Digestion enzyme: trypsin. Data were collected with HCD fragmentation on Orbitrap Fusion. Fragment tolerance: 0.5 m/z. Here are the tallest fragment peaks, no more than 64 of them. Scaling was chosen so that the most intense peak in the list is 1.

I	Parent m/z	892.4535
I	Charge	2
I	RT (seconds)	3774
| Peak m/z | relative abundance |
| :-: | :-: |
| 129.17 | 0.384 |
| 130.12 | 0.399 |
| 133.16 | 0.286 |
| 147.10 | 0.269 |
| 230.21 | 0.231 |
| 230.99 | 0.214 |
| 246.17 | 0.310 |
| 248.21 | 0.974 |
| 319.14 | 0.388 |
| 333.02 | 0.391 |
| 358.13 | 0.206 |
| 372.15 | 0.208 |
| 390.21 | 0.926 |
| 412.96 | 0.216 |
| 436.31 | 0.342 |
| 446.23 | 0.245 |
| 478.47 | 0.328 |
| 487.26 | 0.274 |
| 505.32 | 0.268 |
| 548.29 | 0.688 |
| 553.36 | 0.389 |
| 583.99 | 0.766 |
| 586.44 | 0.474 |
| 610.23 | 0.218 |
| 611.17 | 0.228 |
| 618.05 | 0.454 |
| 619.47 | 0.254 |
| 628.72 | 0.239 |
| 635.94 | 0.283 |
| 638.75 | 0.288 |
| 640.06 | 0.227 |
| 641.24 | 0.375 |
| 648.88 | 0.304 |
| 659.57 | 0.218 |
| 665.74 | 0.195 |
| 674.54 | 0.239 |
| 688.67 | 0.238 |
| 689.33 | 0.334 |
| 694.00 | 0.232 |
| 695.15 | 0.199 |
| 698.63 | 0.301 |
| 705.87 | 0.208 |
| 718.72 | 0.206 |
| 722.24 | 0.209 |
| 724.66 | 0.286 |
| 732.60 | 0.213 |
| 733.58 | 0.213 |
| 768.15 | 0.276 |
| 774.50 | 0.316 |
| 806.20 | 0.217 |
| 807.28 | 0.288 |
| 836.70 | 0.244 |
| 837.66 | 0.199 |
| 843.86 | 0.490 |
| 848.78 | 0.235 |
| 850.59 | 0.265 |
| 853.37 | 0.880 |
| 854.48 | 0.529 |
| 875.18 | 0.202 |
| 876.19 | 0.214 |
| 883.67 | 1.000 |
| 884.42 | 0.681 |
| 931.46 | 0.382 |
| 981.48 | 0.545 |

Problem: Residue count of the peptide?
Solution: 16 residues long.

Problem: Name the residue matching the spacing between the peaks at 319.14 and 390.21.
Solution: Spacing 71.07 -> alanine (A), residue mass 71.04.

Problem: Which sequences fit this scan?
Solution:
- (-17.03)-QLPRYPDQNALDAATK | very strong

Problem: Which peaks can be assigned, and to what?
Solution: y1 at 147.10, y2 at 248.21, y3 at 319.14, y4-H2O at 372.15, y4 at 390.21, y5-H2O at 487.26, y5 at 505.32, b9++ at 548.29, b10++ at 583.99, b5 at 641.24, y7 at 689.33, b7 at 853.37, b7 isotope at 854.48, precursor-H2O++ at 883.67, y9 at 931.46, b8 at 981.48

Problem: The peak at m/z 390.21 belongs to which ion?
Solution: The annotation at m/z 390.21 is y4, which stands for the last 4 residues (AATK), charge 1+.

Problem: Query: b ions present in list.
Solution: b5, b7, b8, b9 and b10.